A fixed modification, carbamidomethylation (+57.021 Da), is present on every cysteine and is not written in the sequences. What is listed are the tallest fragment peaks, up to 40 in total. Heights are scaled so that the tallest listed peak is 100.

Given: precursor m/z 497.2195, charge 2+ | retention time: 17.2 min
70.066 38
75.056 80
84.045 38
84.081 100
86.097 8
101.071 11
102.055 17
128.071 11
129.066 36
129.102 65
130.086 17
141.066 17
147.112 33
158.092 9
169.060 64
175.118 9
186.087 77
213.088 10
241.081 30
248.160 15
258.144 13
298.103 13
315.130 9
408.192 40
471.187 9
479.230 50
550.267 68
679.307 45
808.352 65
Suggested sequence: GQEEAACTK (0.99)
Modified residues: only the fixed ones | Molecular formula: C38H64N12O17S | Calculated mass: 992.4233 Da | Share of listed intensity explained: 74% | Bond coverage: 7 of 8 | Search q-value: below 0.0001
Peaks accounted for: 147.112: y1 | 248.160: y2 | 408.192: y3 | 479.230: y4 | 550.267: y5 | 679.307: y6 | 808.352: y7 | 186.087: b2 | 315.130: b3 | 129.102: y1-H2O | 130.086: y1-NH3 | 169.060: b2-NH3 | 298.103: b3-NH3 | 158.092: a2 | 84.045: imm(E-H2O) | 84.081: imm(K-NH3) | 101.071: imm(Q) | 102.055: imm(E)

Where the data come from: Species in the dataset: Macaca mulatta and Rattus norvegicus. Sample conditions: material: dorsolateral prefrontal cortex; time: 15.5 years of age; age group: young; extract: heat-stable fraction, total lysate (unenriched). Protein cleavage by trypsin. Acquisition was done on Q Exactive.